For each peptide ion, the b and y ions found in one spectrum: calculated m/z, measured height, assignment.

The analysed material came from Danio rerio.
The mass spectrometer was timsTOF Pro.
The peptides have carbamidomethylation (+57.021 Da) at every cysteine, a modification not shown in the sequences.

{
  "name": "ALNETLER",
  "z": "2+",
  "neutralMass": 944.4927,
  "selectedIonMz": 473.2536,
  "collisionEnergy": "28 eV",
  "mz": [299.171,304.162,417.246,428.214,518.293,529.262,642.346,647.336,761.379,771.388,874.463],
  "intensity": [0.10,0.11,0.35,0.12,0.41,0.03,0.05,0.41,1.00,0.10,0.14],
  "assignment": ["b3","y2","y3","b4","y4","b5","b6","y5","y6","b7","y7"]
}

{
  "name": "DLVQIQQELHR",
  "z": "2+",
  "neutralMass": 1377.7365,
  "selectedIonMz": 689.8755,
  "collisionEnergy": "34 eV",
  "mz": [229.118,312.178,328.187,425.262,456.245,554.305,569.329,682.363,697.388,810.422,825.446,923.506,954.489,1051.564,1067.573,1150.633,1204.632],
  "intensity": [0.32,0.12,0.41,0.36,0.23,0.22,0.11,0.44,0.06,1.00,0.04,0.53,0.04,0.29,0.08,0.08,0.04],
  "assignment": ["b2","y2","b3","y3","b4","y4","b5","y5","b6","y6","b7","y7","b8","y8","b9","y9","b10"]
}

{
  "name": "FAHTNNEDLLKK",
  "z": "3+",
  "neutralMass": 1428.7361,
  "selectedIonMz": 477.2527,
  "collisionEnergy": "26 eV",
  "mz": [229.113,275.208,286.135,308.705,343.156,356.172,373.226,388.292,407.678,457.219,465.191,487.269,501.376,537.793,571.262,606.323,616.403,641.841,685.305,745.445,814.348,859.488,929.375,973.531,1042.459,1074.579,1155.543],
  "intensity": [0.26,0.48,0.37,0.29,0.36,0.78,0.17,1.00,0.53,0.17,0.32,0.28,0.90,0.35,0.32,0.61,0.55,0.35,0.37,0.06,0.14,0.30,0.08,0.14,0.19,0.06,0.28],
  "assignment": ["b4++","y2","b5++","y5++","b6++","b3","y6++","y3","b7++","b4","b8++","y8++","y4","y9++","b5","y10++","y5","y11++","b6","y6","b7","y7","b8","y8","b9","y9","b10"]
}

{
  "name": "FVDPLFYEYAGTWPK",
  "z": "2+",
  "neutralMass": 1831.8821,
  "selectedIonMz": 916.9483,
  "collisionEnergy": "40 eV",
  "mz": [244.166,247.144,362.171,430.245,459.224,531.293,572.308,588.314,659.351,719.376,822.414,882.440,951.457,1011.482,1114.520,1174.546,1245.583,1261.589,1374.673,1471.726,1586.753,1685.821],
  "intensity": [0.21,0.38,1.00,0.43,0.29,0.30,0.46,0.40,0.21,0.12,0.11,0.23,0.11,0.08,0.22,0.03,0.14,0.17,0.15,0.05,0.07,0.08],
  "assignment": ["y2","b2","b3","y3","b4","y4","b5","y5","y6","b6","y7","b7","y8","b8","y9","b9","b10","y10","y11","y12","y13","y14"]
}

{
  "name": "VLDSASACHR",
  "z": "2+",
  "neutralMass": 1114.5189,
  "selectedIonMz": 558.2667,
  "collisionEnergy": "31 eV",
  "mz": [312.178,328.187,415.219,472.209,543.246,630.278,701.315,788.347,804.356,903.374,1016.458],
  "intensity": [0.35,0.32,0.15,0.43,0.47,0.79,0.41,1.00,0.32,0.82,0.16],
  "assignment": ["y2","b3","b4","y3","y4","y5","y6","y7","b8","y8","y9"]
}

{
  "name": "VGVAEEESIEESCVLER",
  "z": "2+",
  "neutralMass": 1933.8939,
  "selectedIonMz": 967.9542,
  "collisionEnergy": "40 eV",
  "mz": [256.166,304.162,327.203,417.246,456.245,516.314,585.288,676.345,714.330,763.377,801.362,892.419,914.447,1021.462,1043.489,1134.546,1172.532,1221.578,1479.663],
  "intensity": [0.23,0.58,0.65,1.00,0.42,0.45,0.45,0.40,0.56,0.93,0.40,0.28,0.35,0.22,0.27,0.10,0.23,0.64,0.33],
  "assignment": ["b3","y2","b4","y3","b5","y4","b6","y5","b7","y6","b8","y7","b9","y8","b10","y9","b11","y10","y12"]
}

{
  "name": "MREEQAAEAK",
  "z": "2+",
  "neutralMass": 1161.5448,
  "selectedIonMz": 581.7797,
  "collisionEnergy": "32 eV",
  "mz": [218.150,288.149,347.193,417.191,418.230,489.267,546.234,617.325,674.293,745.330,746.368,816.367,875.411,945.409,1016.447],
  "intensity": [0.54,0.11,0.33,0.26,0.53,0.10,0.24,0.24,0.10,0.47,0.69,1.00,0.26,0.44,0.24],
  "assignment": ["y2","b2","y3","b3","y4","y5","b4","y6","b5","b6","y7","b7","y8","b8","b9"]
}

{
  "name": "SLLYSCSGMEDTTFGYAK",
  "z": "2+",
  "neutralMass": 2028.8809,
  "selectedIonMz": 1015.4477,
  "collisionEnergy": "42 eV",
  "mz": [201.123,218.150,314.207,438.235,477.271,564.303,585.303,686.351,724.333,811.365,902.425,1031.468,1128.470,1162.509,1219.530,1306.562],
  "intensity": [0.14,0.73,0.83,0.35,0.42,0.82,0.71,0.14,0.17,1.00,0.29,0.14,0.58,0.15,0.41,0.48],
  "assignment": ["b2","y2","b3","y4","b4","b5","y5","y6","b6","b7","y8","y9","b10","y10","y11","y12"]
}

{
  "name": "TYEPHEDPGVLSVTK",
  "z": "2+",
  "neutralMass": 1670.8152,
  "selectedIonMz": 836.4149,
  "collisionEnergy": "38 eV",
  "mz": [248.160,265.118,347.229,394.161,434.261,491.214,547.345,628.273,646.413,703.435,757.315,800.488,872.342,915.515,1044.557,1278.669],
  "intensity": [0.44,0.53,0.46,0.64,0.86,0.93,0.58,0.75,0.15,0.56,0.51,1.00,0.20,0.34,0.17,0.37],
  "assignment": ["y2","b2","y3","b3","y4","b4","y5","b5","y6","y7","b6","y8","b7","y9","y10","y12"]
}

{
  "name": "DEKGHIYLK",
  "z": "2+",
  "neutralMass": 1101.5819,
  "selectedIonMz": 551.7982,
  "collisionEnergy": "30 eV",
  "mz": [373.172,423.260,430.193,536.344,567.252,673.403,680.336,730.425,956.484],
  "intensity": [0.30,1.00,0.39,0.52,0.75,0.51,0.24,0.65,0.11],
  "assignment": ["b3","y3","b4","y4","b5","y5","b6","y6","b8"]
}

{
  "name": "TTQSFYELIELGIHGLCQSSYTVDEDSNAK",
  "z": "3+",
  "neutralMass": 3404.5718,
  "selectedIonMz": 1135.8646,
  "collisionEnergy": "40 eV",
  "mz": [331.161,332.193,418.193,419.225,534.252,565.262,614.770,663.294,722.315,728.325,778.321,802.331,816.917,857.368,877.390,887.383,901.970,955.913,970.452,978.437,981.985,1012.455,1040.966,1083.536,1089.530,1097.508,1141.501,1162.029,1212.578,1218.571,1275.113,1315.565,1325.662,1339.634,1372.150,1421.166,1494.700],
  "intensity": [0.48,0.53,0.43,0.65,0.12,1.00,0.86,0.10,0.48,0.33,0.60,0.70,0.10,0.50,0.26,0.37,0.57,0.23,0.24,1.00,0.55,0.73,0.71,0.27,0.63,0.64,0.13,0.80,0.10,0.57,0.26,0.29,0.14,0.10,0.31,0.29,0.15],
  "assignment": ["b3","y3","b4","y4","y5","b5","y11++","y6","y13++","b6","y7","y14++","b14++","b7","y8","y16++","b16++","y17++","b8","y9","b17++","y18++","y19++","b9","b19++","y20++","y10","y21++","b10","y22++","y23++","y12","b11","y24++","b24++","y25++","y26++"]
}